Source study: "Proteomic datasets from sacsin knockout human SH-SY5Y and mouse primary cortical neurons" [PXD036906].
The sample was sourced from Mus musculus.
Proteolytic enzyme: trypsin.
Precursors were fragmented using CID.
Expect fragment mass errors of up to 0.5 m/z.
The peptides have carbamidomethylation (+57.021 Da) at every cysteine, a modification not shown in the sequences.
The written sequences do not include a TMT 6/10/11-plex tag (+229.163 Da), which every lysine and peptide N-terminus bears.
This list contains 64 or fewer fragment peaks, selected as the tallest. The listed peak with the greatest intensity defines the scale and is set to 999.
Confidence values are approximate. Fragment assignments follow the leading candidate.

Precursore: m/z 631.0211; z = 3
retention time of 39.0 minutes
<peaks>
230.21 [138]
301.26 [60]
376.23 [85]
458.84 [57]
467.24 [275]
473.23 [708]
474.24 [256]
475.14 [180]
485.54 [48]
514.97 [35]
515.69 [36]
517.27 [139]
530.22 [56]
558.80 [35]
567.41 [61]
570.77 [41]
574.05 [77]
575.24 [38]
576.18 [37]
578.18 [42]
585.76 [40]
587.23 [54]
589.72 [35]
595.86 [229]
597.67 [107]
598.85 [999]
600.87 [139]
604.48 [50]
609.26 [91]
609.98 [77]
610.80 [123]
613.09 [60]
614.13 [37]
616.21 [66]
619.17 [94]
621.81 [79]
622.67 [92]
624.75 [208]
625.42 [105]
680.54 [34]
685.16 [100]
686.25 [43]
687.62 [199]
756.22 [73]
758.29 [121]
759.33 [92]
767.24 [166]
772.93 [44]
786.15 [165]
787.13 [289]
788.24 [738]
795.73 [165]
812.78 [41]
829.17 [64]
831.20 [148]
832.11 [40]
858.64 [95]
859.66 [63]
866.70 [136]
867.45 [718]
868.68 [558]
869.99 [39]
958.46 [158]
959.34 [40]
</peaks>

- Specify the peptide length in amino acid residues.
  Length: 13 residues.

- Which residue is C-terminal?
  Lysine, written K.

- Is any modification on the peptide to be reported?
  No modifications to list.

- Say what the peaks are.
  376.23,y1
467.24,y6 2+
567.41,y8 2+
795.73,y12 2+
301.26,b1
517.27,b3
958.46,b7
680.54,b11 2+
787.13,y12-H2O 2+
758.29,b5 or b12 2+
959.34,b7 iso1

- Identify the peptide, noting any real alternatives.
  ASELQAECAGLRK
Reliability: 0.98

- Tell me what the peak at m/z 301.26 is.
  m/z 301.26 is identified as b1, representing the first residue (A), charge 1+.

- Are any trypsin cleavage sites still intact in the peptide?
  1, on the C-terminal side of R12.